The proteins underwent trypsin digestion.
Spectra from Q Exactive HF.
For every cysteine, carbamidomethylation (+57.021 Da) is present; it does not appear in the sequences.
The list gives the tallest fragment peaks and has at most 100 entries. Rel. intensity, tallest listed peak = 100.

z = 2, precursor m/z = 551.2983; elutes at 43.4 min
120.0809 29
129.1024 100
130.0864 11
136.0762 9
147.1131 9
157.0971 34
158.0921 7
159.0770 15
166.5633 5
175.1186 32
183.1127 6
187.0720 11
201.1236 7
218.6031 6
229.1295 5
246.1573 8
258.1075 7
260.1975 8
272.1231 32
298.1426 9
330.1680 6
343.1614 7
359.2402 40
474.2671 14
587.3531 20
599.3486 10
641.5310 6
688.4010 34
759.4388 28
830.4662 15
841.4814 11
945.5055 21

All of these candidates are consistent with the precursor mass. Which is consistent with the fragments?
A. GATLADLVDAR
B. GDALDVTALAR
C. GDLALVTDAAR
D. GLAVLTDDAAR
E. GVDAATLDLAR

E
In terms of matched b and y ions, the counts are 2 for A, 3 for B, 2 for C, 2 for D and 12 for E.

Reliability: near certain, 99%
Peak assignments:
| m/z | ion |
|---|---|
| 129.1024 | a2 |
| 359.2402 | y3 |
| 157.0971 | b2 |
| 688.4010 | y6 |
| 272.1231 | b3 |
| 175.1186 | y1 |
| 759.4388 | y7 |
| 945.5055 | y9 |
| 587.3531 | y5 |
| 830.4662 | y8 |
| 159.0770 | internal-DA-CO |
| 474.2671 | y4 |
| 187.0720 | internal-DA |
| 246.1573 | y2 |
| 343.1614 | b4 |
| 258.1075 | internal-DAA |
| 158.0921 | y1-NH3 |
| 330.1680 | internal-TLD |
| 229.1295 | y2-NH3 |